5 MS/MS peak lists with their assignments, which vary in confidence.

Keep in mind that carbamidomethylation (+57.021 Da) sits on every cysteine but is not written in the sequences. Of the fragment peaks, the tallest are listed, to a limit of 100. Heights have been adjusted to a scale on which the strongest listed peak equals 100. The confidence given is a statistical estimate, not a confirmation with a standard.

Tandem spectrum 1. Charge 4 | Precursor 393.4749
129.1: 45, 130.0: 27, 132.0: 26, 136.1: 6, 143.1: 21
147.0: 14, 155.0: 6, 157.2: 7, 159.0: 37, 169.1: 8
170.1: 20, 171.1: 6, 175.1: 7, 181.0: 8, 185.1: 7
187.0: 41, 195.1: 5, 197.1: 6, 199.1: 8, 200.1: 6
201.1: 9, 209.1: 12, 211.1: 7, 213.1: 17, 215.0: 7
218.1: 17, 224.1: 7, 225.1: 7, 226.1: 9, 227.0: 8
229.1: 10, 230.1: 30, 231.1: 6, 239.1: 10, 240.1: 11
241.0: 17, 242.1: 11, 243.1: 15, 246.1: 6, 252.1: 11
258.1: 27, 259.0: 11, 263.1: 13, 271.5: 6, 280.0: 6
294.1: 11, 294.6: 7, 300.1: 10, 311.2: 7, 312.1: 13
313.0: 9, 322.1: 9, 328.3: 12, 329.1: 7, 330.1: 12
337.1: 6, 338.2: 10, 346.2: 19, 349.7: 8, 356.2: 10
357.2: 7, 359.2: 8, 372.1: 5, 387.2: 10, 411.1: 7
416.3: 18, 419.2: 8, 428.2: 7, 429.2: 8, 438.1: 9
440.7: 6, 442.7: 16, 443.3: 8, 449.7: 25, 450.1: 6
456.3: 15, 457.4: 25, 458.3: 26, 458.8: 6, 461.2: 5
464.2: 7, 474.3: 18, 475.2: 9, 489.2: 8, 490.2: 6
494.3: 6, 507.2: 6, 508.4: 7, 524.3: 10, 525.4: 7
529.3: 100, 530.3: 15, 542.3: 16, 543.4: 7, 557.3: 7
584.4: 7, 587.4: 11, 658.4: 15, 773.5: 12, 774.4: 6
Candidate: NKLEGLE(+14.02)DALQKAK (85%)
PTMs: methylation on E7
Bond coverage: 11 of 13
Peak identities:
129.1,y1-18
147.0,y1
201.1,y2-17
218.1,y2
226.1,b2-17
243.1,b2
346.2,y3
356.2,b3
387.2,y7(2+)
456.3,y4-18
458.8,y8(2+)
474.3,y4
524.3,b5-18
542.3,b5
543.4,b5 iso1
587.4,y5
658.4,y6
773.5,y7
774.4,y7 iso1

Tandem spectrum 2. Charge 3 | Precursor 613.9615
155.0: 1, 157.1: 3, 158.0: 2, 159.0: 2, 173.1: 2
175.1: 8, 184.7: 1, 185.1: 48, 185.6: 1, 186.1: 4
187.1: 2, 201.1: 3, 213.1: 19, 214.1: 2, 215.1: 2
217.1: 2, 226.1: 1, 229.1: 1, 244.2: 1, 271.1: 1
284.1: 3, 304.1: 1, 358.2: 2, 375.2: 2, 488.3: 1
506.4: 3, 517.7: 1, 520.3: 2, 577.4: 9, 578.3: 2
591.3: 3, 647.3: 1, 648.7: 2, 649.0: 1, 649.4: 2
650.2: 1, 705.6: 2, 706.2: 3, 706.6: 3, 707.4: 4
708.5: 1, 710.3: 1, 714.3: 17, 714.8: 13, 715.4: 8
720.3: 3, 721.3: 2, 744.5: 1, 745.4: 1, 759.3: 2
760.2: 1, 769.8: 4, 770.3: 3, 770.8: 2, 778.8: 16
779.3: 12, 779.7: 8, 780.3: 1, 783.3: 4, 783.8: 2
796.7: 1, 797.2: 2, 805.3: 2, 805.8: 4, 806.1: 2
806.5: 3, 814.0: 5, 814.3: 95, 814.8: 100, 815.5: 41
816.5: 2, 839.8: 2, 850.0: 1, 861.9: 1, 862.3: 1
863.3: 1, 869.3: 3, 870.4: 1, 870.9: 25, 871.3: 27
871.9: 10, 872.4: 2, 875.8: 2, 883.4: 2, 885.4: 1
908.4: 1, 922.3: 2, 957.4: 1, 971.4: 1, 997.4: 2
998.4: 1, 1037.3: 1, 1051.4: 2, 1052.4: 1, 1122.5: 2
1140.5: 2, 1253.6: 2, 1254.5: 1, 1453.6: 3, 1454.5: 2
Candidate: VLAEMRE(+14.02)QYEAMAER (60%) / VLAEMREQYE(+14.02)AMAER (25%)
Source protein: Keratin, type I cytoskeletal 13 (KRT13, P13646)
Location: 273-287
Organism: Homo sapiens
Peak identities for the first candidate:
157.1,y1-18
175.1,y1
185.1,a2
213.1,b2
284.1,b3
358.2,y3-17
375.2,y3
506.4,y4
577.4,y5
578.3,y5 iso1
706.2,y6
714.3,y11(2+)
769.8,y12-18(2+)
778.8,y12(2+)
805.3,y13-18(2+)
814.8,y13(2+)
869.3,y7
870.4,y7 iso1
871.3,y14(2+)
1140.5,y9

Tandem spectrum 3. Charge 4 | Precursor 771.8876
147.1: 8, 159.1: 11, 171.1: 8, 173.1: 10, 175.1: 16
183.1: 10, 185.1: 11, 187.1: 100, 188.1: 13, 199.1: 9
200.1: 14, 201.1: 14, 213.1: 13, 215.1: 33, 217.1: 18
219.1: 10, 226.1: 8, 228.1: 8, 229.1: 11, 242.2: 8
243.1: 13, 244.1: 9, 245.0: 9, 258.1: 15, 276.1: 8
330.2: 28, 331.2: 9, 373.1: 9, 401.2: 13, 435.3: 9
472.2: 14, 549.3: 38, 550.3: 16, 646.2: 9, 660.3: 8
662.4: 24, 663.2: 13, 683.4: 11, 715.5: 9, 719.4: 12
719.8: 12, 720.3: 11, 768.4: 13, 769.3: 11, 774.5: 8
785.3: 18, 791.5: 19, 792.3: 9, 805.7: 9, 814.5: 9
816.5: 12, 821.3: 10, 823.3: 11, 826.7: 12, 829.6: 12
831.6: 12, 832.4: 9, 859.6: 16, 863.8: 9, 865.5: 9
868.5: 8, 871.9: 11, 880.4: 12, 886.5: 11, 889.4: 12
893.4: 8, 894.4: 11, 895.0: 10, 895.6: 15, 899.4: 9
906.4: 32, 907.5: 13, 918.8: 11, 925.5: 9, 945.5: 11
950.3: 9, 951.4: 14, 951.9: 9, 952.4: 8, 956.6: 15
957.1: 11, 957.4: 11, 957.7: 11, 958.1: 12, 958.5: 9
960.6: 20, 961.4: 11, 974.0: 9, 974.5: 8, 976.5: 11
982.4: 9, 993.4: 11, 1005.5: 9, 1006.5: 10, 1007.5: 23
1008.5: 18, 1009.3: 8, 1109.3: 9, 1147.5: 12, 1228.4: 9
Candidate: DVDAAYMNKVELQ(+0.98)AKADTLTDEINFLR (50%) / DVDAAYMNKVELQAKADTLTDEINFLR selected as M+1 (40%)
Peak identities for the first candidate:
175.1,y1
187.1,a2
215.1,b2
330.2,b3
401.2,b4
435.3,y3
472.2,b5
549.3,y4
550.3,y4 iso1
662.4,y5
663.2,y5 iso1
768.4,y13(2+)
774.5,y6-17
791.5,y6
792.3,y6 iso1
868.5,y15(2+)
880.4,b8
906.4,y7
907.5,y7 iso1
1007.5,y8
1147.5,b21(2+)

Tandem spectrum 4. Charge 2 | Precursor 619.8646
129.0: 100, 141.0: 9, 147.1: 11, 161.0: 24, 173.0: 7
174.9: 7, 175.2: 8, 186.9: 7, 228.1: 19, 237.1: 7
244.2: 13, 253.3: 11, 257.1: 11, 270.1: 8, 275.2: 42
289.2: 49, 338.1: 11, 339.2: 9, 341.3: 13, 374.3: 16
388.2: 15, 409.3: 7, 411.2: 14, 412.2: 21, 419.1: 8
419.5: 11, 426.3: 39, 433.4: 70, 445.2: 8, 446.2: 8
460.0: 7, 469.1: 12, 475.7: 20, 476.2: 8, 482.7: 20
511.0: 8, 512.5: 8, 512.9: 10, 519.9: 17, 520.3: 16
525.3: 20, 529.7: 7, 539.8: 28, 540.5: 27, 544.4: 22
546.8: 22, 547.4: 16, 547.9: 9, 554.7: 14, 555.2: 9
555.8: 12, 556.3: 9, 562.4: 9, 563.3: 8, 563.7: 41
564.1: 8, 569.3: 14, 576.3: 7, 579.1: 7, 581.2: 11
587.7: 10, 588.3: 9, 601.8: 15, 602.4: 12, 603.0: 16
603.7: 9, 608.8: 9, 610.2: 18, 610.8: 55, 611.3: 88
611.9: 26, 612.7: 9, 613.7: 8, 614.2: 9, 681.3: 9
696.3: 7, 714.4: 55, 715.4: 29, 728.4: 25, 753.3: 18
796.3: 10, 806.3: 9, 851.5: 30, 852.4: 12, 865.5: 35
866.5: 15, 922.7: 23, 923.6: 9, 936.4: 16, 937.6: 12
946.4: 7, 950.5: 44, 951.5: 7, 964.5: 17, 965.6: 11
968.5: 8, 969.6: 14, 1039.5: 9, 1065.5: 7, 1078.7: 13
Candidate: LRSEIDHVK(+14.02)K (50%) / LRSEID(+14.02)HVKK (15%) / LRSE(+14.02)IDHVKK (10%)
Peak identities for the first candidate:
147.1,y1
253.3,b2-17
270.1,b2
289.2,y2
388.2,y3
426.3,b7(2+)
525.3,y4
563.7,y9(2+)
611.3,p-18(2+)
696.3,b6-18
714.4,b6
715.4,b6 iso1
753.3,y6
851.5,b7
852.4,b7 iso1
865.5,y7-17
866.5,y7-17 iso1
950.5,b8
969.6,y8

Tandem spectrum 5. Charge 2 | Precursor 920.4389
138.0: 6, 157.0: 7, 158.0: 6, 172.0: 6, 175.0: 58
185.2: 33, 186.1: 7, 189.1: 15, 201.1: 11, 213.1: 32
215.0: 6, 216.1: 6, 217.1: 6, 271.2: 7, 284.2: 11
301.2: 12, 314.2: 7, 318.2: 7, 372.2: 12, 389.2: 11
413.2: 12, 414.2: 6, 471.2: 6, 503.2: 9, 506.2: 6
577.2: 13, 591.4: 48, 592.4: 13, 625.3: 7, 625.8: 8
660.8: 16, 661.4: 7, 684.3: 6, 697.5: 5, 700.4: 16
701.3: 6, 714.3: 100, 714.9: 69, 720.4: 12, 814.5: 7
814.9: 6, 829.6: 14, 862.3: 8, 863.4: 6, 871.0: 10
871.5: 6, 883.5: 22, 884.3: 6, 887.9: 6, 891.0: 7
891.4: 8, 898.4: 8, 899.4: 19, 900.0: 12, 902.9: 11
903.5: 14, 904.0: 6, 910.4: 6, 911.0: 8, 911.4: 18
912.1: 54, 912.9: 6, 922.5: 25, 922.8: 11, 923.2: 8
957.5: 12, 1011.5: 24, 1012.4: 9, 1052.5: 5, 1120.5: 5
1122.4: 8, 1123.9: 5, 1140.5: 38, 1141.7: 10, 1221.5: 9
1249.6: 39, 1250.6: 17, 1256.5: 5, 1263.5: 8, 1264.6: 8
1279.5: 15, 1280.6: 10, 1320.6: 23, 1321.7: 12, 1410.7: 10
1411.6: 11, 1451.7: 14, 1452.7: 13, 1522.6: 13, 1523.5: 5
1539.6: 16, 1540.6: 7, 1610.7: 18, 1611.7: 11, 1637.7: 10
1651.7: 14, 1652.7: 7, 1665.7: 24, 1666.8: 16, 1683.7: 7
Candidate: VLAEMREQYEAMAE(+14.02)R (90%)
PTMs: methylation on E14
Bond coverage: 13 of 14
Source protein: Keratin, type I cytoskeletal 13 (KRT13, P13646)
Location: 273-287
Organism: Homo sapiens
Peak identities:
157.0,y1-18
175.0,y1
185.2,a2
213.1,b2
284.2,b3
301.2,y2-17
318.2,y2
372.2,y3-17
389.2,y3
413.2,b4
503.2,y4-17
506.2,y8(2+)
591.4,y5
592.4,y5 iso1
625.3,b10(2+)
660.8,b11(2+)
700.4,b6
701.3,b6 iso1
714.3,y11(2+)
720.4,y6
814.5,y13(2+)
829.6,b7
871.0,y14(2+)
883.5,y7
884.3,y7 iso1
911.4,p-18(2+)
957.5,b8
1011.5,y8
1012.4,y8 iso1
1120.5,b9
1122.4,y9-18
1140.5,y9
1249.6,b10
1250.6,b10 iso1
1279.5,y10-17
1280.6,y10-17 iso1
1320.6,b11
1321.7,b11 iso1
1410.7,y11-17
1411.6,y11-17 iso1
1451.7,b12
1452.7,b12 iso1
1522.6,b13
1523.5,b13 iso1
1539.6,y12-17
1540.6,y12-17 iso1
1610.7,y13-17
1611.7,y13-17 iso1
1637.7,a14
1665.7,b14
1666.8,b14 iso1

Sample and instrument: Species: Homo sapiens. Proteins were cut into peptides with trypsin. MS2 resolution: low (0.5 m/z tolerance).